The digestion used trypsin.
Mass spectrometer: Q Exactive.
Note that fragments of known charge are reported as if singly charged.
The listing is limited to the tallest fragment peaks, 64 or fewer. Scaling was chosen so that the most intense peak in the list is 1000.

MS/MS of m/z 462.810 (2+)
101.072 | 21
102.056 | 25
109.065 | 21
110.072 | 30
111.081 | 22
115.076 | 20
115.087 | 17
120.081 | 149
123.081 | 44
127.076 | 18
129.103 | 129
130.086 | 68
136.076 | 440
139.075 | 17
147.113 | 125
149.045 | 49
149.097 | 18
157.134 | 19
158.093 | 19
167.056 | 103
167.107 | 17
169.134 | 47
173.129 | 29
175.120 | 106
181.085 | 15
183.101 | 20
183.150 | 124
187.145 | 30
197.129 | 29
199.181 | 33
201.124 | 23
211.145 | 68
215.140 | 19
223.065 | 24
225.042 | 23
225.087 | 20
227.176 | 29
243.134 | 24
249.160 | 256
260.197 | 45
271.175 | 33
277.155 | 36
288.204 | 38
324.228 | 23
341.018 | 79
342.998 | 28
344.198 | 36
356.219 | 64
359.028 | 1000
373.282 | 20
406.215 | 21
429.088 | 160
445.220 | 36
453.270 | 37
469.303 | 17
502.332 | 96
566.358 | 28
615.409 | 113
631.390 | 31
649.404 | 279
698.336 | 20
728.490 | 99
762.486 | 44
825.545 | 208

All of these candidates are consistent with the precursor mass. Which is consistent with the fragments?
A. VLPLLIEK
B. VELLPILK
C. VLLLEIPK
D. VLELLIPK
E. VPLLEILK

Select E (VPLLEILK). b and y ions that find a matching peak: 4 for A, 4 for B, 2 for C, 2 for D and 7 for E.

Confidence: very high, 99%
Fragment annotation: 147.113: y1, 260.197: y2, 373.282: y3, 615.409: y5, 728.490: y6, 825.545: y7, 197.129: b2, 129.103: y1-H2O, 130.086: y1-NH3, 169.134: a2, 102.056: immonium E